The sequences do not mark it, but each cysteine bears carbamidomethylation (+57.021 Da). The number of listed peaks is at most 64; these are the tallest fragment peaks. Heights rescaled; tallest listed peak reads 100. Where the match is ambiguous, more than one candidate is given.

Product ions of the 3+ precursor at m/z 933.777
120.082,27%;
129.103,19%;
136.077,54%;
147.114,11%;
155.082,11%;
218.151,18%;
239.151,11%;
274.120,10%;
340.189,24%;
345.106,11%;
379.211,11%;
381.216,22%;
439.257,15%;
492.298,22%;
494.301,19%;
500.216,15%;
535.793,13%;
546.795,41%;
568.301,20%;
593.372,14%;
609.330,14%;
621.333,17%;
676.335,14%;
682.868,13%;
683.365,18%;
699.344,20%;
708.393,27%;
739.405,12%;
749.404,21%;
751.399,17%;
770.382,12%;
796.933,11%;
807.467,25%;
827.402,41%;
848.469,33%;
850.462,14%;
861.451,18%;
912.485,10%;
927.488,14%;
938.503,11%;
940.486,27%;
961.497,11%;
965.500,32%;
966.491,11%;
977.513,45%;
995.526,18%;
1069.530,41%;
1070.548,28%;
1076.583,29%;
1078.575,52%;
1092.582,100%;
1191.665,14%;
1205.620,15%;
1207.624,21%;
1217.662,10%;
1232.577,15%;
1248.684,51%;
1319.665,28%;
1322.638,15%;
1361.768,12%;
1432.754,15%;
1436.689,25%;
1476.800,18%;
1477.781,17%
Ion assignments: 147.114 y1 +K, 218.151 y2 +A, 381.216 y3 +Y, 494.301 y4 +L, 593.372 y5 +V, 708.393 y6 +D, 807.467 y7 +V, 938.503 y8 +M, 995.526 y9 +G, 1092.582 y10 +P, 546.795 y10^2, 1322.638 y12 +DD, 1436.689 y13 +N, 340.189 b3 +PLE, 439.257 b4 +V, 568.301 b5 +E, 699.344 b6 +M, 770.382 b7 +A, 827.402 b8 +G, 940.486 b9 +I, 1069.530 b10 +E, 129.103 y1-H2O, 977.513 y9-H2O, 155.082 internal PG, 345.106 internal NDD, 136.077 imm Y
Best match: PLEVEMAGIEYMNDDPGMVDVLYAK (99%)
Modifications: none
Elemental formula: C123H191N27O41S3
Observed mass: 2798.309 Da
Another precursor seems to contribute: KQPFTHFLAFFLNEVEVQEGFLR (3+), giving 492.298 y4, 848.469 y7, 1076.583 y9, 1205.620 y10, 1217.662 b10, 1319.665 y11, 1432.754 y12

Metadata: Sample source (organism): Homo sapiens. Proteins were subjected to digestion with trypsin. Precursor fragmentation: HCD.